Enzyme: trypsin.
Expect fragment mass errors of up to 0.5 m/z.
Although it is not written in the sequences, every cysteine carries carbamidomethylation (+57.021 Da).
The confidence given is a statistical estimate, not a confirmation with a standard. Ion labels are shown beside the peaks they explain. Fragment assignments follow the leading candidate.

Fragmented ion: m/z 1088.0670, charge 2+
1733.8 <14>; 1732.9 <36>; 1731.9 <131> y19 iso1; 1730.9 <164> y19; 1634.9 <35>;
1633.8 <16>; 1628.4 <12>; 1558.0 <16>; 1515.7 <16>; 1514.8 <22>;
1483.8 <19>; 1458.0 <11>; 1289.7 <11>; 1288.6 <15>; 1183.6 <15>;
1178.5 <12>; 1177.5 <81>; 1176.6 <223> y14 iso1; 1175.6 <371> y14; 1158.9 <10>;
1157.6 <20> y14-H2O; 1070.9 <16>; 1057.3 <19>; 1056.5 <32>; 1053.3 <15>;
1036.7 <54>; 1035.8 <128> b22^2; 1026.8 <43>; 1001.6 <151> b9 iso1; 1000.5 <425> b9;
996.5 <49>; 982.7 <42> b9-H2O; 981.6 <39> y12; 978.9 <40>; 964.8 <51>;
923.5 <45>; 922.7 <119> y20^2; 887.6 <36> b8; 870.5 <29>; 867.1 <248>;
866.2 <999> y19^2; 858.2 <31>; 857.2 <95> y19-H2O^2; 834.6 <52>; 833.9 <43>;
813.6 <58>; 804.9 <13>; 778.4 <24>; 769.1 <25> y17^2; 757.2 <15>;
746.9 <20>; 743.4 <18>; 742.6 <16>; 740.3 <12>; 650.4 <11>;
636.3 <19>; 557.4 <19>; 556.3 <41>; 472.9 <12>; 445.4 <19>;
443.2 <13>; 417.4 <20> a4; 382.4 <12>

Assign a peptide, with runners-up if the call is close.
ALFLPPM[+15.9949]TLPPHGPAAGGSVAAS (prob. 0.99)

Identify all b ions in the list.
b8, b9 and b22.

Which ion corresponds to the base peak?
m/z 866.2, ion y19^2, the last 19 residues (PPMTLPPHGPAAGGSVAAS), charge 2+.

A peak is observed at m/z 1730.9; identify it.
The annotation at m/z 1730.9 is y19, which stands for the last 19 residues (PPMTLPPHGPAAGGSVAAS), charge 1+.

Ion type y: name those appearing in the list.
y12, y14, y17, y19 and y20.